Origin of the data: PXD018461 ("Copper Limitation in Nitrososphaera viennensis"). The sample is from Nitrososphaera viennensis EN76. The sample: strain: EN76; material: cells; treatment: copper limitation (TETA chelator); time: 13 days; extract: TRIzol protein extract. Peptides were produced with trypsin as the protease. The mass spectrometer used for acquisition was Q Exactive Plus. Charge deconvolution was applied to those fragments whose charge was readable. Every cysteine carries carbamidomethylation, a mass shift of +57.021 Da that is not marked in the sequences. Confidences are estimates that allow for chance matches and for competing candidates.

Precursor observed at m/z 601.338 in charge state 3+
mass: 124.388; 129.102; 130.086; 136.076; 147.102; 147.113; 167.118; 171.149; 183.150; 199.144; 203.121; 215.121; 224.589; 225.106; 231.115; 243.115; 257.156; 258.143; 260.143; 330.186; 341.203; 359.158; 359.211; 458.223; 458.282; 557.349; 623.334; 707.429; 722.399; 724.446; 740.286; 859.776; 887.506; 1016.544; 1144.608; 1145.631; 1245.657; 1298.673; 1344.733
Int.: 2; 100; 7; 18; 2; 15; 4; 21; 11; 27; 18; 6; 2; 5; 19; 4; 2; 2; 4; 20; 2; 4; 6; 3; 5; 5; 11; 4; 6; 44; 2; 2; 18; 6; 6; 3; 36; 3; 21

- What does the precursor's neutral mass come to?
  1800.992 Da, which is the difference m/z − 1.00728 multiplied by 3.

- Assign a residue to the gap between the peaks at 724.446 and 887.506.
  Gap of 163.060 observed, consistent with residue mass 163.063 for tyrosine (Y).

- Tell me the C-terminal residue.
  Lysine, i.e. K.

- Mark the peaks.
  129.102,y1-18
130.086,y1-17
136.076,immonium Y
147.113,y1
171.149,internal VV-28
199.144,internal VV
203.121,internal MV-28
231.115,internal MV
243.115,b2-17
258.143,y2-17
260.143,b2
330.186,internal MVV
341.203,b3-18
359.158,internal TQE
359.211,b3
458.223,internal VTQE
458.282,b4
557.349,b5
623.334,y10^2+
707.429,y6-17
722.399,y12^2+
724.446,y6
887.506,y7
1016.544,y8
1144.608,y9
1245.657,y10
1344.733,y11

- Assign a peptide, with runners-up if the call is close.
  1) KMVVVTQEYPRPVQK (confidence 99%)